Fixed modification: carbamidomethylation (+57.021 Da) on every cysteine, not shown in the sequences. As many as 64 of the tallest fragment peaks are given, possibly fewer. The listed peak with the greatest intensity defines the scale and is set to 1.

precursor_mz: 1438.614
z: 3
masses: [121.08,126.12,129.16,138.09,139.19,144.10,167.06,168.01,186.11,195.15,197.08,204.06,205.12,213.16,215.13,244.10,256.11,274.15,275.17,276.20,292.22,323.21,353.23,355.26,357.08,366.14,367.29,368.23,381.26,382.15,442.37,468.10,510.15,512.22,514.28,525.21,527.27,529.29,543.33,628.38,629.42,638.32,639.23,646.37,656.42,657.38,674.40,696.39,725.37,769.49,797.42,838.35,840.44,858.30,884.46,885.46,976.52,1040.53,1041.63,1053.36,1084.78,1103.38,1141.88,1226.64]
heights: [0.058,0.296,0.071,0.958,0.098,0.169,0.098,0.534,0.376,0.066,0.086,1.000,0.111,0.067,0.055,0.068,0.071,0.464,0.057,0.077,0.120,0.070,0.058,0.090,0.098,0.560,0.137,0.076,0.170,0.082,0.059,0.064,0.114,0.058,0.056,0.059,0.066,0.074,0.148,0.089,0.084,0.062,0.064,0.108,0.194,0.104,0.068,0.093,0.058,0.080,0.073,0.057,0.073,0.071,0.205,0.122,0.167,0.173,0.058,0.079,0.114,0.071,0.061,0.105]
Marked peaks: none made
ID: no reliable match
Observed mass: 4312.820 Da

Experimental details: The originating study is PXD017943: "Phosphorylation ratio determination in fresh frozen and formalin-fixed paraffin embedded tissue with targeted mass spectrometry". Organism(s): Homo sapiens. Recorded for this sample: material: fresh frozen brain tissue; clinical group: normal brain. The peptides were measured on Orbitrap Fusion Lumos. Expect fragment mass errors of up to 0.5 m/z.